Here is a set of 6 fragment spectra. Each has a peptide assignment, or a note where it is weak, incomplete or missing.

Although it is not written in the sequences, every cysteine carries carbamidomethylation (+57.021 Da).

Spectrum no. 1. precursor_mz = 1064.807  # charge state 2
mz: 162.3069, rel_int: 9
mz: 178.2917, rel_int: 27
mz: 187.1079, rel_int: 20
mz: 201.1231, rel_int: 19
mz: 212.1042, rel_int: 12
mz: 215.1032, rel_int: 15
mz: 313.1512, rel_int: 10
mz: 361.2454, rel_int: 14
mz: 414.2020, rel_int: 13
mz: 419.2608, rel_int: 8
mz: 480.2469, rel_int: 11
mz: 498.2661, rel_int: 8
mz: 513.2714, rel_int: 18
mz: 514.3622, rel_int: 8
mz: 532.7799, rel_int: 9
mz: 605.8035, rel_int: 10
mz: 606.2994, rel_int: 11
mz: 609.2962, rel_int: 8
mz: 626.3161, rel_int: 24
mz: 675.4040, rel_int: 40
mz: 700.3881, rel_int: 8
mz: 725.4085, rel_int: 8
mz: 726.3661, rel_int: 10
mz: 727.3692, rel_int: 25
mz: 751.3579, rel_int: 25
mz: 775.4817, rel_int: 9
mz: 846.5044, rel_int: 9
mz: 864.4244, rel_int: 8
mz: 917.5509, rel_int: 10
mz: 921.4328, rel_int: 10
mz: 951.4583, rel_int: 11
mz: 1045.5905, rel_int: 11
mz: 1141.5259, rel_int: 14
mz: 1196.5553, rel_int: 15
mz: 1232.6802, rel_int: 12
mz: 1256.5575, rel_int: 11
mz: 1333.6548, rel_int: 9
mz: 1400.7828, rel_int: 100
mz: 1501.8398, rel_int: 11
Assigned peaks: none made
Top hit: no reliable match

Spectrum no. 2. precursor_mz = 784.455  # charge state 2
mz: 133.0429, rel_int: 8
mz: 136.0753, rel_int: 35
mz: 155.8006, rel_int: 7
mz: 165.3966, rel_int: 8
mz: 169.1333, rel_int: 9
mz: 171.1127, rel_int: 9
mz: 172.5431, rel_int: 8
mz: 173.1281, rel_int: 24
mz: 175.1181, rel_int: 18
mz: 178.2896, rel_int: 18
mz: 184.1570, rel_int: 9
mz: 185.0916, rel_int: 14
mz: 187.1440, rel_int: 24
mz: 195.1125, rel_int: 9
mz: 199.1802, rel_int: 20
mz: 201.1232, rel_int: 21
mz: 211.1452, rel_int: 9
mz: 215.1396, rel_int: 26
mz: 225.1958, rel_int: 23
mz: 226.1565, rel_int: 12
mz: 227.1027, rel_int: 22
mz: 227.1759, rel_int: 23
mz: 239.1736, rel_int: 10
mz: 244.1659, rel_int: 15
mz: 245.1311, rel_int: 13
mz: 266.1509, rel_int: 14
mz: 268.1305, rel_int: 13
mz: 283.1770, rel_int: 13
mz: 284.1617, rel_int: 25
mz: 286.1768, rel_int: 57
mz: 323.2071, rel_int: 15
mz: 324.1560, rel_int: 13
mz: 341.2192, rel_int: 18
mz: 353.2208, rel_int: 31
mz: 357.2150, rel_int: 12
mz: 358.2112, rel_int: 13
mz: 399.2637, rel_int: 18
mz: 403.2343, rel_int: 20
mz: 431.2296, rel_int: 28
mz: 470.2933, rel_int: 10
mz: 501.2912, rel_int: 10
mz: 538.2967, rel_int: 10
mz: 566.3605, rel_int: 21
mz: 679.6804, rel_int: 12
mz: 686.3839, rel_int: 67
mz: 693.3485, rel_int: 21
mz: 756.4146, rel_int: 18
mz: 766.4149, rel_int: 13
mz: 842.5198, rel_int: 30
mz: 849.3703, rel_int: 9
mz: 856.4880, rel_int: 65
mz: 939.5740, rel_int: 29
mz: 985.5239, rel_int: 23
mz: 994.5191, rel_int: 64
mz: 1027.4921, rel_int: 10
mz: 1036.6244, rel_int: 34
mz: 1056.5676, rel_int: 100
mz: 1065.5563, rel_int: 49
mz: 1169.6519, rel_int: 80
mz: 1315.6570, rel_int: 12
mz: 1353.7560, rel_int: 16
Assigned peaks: 175.1181 y1, 187.1440 a2, 215.1396 b2, 286.1768 b3, 399.2637 b4, 686.3839 y6, 856.4880 y8, 985.5239 y9, 1056.5676 y10, 1169.6519 y11, 1353.7560 y13
Top hit: TIAIIAEGIPEALTR, high

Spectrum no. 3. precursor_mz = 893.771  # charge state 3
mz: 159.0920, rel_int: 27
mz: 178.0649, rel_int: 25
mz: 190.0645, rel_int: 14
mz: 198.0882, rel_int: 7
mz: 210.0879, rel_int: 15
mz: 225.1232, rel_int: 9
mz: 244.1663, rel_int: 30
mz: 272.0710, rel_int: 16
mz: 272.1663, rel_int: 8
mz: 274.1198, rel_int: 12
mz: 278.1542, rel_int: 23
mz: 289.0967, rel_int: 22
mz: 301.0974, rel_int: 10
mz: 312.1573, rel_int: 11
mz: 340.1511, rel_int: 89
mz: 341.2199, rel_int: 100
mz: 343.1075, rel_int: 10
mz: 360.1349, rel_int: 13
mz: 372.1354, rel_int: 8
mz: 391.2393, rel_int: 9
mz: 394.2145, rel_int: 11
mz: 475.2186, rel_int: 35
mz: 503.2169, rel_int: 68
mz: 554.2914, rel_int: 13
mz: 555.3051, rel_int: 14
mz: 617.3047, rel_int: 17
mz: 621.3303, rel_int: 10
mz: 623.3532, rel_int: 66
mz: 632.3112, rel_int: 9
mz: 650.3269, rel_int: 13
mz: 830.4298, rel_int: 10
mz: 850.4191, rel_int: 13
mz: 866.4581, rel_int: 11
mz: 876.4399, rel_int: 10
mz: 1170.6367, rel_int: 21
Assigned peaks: none made
Top hit: none found

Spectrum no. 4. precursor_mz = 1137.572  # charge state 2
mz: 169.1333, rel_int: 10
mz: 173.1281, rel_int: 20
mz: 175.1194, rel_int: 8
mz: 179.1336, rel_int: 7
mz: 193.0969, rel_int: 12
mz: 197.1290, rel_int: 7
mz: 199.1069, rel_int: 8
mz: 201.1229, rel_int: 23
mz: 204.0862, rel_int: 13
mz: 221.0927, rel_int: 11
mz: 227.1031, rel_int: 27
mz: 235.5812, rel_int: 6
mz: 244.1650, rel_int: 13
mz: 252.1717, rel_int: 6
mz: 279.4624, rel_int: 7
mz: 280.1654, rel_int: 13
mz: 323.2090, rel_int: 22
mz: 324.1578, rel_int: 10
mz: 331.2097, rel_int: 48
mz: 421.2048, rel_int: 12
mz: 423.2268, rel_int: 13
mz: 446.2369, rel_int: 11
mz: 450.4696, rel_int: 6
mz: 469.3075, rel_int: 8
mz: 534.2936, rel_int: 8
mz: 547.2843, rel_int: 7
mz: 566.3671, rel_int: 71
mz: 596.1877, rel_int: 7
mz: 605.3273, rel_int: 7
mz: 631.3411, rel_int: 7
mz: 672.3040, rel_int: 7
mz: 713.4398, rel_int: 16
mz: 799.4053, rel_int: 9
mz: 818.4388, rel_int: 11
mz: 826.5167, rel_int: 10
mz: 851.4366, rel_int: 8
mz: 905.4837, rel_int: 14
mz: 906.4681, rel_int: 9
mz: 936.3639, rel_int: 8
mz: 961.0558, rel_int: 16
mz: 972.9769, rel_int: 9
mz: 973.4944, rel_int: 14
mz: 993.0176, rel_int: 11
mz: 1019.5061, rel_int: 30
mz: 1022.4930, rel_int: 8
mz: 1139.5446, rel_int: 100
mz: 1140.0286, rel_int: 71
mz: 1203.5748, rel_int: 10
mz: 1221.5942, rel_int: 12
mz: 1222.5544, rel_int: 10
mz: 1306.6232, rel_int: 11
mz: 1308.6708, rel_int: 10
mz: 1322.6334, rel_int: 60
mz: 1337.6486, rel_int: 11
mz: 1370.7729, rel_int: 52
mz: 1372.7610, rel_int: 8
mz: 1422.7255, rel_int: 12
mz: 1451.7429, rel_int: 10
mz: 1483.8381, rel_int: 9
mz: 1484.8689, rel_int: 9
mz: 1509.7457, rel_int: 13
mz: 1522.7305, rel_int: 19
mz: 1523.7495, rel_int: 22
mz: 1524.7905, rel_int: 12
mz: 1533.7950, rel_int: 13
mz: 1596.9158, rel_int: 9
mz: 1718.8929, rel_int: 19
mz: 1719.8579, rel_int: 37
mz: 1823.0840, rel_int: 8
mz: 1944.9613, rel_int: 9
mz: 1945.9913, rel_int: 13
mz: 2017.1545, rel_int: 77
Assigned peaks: none made
Top hit: no reliable match

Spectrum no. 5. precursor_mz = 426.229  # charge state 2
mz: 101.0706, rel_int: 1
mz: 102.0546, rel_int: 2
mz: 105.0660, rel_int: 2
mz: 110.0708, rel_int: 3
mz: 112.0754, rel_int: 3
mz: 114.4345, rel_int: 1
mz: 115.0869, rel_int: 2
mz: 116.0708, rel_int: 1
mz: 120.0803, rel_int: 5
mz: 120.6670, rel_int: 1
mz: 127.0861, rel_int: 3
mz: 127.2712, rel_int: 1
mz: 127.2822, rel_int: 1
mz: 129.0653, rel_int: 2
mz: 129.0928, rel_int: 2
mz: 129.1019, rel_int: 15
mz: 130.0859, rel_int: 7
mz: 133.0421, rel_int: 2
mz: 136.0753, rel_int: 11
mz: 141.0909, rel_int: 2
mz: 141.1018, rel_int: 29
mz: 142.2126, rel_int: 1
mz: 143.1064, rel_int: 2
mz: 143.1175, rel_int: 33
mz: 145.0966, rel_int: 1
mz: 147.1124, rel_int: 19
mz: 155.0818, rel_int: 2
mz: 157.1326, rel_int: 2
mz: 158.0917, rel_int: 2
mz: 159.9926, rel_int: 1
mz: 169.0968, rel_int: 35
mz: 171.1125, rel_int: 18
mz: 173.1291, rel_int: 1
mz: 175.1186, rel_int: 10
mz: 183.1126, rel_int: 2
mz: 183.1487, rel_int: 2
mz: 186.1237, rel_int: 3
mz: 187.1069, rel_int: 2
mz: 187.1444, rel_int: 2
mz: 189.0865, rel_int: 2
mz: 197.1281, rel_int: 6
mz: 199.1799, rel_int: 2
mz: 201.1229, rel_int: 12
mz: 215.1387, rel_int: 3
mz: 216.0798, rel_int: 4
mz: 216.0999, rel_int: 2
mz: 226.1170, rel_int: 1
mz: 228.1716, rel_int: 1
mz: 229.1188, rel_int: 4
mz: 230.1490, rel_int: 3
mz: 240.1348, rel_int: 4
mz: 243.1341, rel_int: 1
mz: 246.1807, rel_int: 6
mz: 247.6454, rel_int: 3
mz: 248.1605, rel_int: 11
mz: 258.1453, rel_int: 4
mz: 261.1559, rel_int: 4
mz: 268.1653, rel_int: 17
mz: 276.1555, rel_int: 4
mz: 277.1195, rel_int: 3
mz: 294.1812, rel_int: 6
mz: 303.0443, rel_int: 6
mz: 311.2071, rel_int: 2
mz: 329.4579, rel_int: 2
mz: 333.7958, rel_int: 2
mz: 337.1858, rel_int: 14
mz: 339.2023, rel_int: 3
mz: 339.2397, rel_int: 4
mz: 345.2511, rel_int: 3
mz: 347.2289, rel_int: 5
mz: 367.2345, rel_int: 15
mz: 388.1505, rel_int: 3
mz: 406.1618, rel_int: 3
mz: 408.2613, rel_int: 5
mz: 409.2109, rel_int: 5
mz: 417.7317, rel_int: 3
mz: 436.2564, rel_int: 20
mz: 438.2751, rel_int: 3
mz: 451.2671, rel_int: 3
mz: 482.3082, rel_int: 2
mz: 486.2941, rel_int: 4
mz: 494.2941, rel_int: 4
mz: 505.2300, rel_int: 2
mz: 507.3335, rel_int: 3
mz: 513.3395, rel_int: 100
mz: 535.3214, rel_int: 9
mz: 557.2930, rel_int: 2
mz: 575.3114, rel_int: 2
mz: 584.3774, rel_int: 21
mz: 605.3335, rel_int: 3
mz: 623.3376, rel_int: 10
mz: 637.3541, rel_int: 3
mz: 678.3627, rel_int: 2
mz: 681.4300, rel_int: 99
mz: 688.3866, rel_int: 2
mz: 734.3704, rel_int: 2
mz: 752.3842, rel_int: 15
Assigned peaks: 102.0546 E immonium, 120.0803 F immonium, 129.1019 y1-H2O, 130.0859 y1-NH3, 147.1124 y1, 201.1229 a2, 229.1188 b2, 347.2289 y3, 494.2941 y4, 505.2300 b4, 605.3335 y5-H2O, 623.3376 y5, 734.3704 y6-H2O, 752.3842 y6
Top hit: VEEFLSK, medium

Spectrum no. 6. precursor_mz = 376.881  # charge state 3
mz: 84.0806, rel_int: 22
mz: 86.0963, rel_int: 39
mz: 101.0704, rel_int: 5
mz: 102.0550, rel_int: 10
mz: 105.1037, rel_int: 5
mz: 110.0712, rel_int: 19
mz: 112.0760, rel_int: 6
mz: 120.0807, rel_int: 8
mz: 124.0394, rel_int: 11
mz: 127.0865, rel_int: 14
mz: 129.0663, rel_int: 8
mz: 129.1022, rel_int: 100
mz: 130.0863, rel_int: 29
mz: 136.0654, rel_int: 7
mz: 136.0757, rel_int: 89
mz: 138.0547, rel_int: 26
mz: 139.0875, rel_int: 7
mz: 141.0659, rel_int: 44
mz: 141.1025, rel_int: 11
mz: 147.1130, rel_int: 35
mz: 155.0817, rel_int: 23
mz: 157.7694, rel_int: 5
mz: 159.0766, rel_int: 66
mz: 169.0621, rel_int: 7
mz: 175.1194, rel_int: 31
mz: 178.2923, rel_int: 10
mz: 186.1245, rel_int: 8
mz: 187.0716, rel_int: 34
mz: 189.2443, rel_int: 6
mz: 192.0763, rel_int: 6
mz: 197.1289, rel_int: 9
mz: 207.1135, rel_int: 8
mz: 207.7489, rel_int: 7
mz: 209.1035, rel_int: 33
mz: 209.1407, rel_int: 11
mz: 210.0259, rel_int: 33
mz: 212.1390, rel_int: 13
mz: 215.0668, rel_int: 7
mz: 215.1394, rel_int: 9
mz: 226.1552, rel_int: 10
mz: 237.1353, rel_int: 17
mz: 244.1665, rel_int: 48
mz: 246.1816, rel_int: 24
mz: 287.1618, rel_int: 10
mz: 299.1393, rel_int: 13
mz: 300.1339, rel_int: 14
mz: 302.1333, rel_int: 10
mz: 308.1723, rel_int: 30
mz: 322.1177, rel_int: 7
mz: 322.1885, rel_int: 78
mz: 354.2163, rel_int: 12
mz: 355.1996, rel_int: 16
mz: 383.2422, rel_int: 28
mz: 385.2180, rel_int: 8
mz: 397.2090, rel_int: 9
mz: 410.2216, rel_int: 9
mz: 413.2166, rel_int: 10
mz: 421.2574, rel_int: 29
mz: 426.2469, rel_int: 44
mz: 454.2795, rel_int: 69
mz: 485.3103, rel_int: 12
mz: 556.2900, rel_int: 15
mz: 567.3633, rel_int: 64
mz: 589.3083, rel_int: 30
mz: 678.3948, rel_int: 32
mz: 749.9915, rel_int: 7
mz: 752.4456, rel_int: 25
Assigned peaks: none made
Top hit: unidentified

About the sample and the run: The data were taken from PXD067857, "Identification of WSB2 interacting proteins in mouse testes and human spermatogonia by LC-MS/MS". Species listed for the study: Homo sapiens and Mus musculus. Digested with trypsin. Data were collected on Orbitrap Fusion Lumos. The software merged each recognised isotope cluster into one peak at charge 1.